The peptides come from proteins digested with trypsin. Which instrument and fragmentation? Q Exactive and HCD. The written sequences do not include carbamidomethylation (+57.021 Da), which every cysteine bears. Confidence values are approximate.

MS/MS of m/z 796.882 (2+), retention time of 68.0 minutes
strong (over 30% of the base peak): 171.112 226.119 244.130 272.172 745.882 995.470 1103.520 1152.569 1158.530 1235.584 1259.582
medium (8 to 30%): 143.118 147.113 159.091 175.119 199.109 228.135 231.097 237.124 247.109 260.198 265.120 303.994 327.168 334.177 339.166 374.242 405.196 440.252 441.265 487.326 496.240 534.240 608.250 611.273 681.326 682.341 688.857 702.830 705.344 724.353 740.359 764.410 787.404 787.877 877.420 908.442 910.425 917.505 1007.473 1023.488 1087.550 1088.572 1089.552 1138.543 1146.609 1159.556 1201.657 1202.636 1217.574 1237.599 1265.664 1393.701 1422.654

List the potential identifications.
1. VAYTYSINFEEEK (0.90)

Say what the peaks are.
995.470: y8
1158.530: y9
1259.582: y10
171.112: b2
147.113: y1
143.118: a2
787.877: precursor-H2O²⁺
908.442: y7
1422.654: y11
334.177: b3
702.830: y11-H2O²⁺
534.240: y4
405.196: y3
Apparently also in the isolation window: TPQISM(+15.99)SDIDLNLK (2+, m/z 795.91): b2 199.109, y2 260.198, b3 327.168, y3 374.242, b4 440.252, y4 487.326, b11 1217.574